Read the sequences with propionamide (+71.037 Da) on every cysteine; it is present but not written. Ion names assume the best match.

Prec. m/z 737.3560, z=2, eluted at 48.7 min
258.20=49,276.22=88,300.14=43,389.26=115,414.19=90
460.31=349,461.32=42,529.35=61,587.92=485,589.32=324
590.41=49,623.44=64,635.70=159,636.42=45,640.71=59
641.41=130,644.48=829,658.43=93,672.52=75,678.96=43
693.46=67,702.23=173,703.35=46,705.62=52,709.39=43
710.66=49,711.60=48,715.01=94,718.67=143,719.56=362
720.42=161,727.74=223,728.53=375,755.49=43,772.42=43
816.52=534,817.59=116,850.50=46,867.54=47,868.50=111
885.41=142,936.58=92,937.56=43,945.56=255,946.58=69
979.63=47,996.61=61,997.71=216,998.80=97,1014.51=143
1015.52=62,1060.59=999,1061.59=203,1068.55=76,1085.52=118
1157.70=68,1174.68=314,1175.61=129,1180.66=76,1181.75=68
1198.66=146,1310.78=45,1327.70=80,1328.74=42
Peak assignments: y2-H2O = 258.20, y2 = 276.22, b3 = 300.14, y3 = 389.26, b4 = 414.19, y4 = 460.31, y4 M+1 = 461.32, b5 = 529.35, y10 2+ = 587.92, y5 = 589.32, y5 M+1 = 590.41, y11 2+ = 644.48, b6 = 658.43, precursor-H2O 2+ = 728.53, b7 = 772.42, y7 = 816.52, y7 M+1 = 817.59, b8-H2O = 867.54, b8-NH3 = 868.50, b8 = 885.41, y8 = 945.56, y8 M+1 = 946.58, b9-H2O = 996.61, b9 = 1014.51, b9 M+1 = 1015.52, y9 = 1060.59, y9 M+1 = 1061.59, b10-NH3 = 1068.55, b10 = 1085.52, y10 = 1174.68, y10 M+1 = 1175.61, b11-H2O = 1180.66, b11-H2O M+1 = 1181.75, b11 = 1198.66, b12-NH3 = 1310.78, b12 = 1327.70, b12 M+1 = 1328.74
Call: ADLNN[+0.9840]ENLEALEK
Conf.: 95%
Modified residues: deamidation on N5; Chemical formula: C61H100N16O26; Error: -1.4 ppm; Intensity explained: 72%; Backbone bonds with an ion: 11 of 12; Neutral mass: 1472.697 Da; Order not shown by the fragments: A1-D2

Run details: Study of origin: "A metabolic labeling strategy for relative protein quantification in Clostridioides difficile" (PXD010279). The analysed material came from Clostridioides difficile 630. Cleavage enzyme: trypsin. Run on LTQ Orbitrap Velos, fragmented with CID. Fragment tolerance: 0.5 m/z.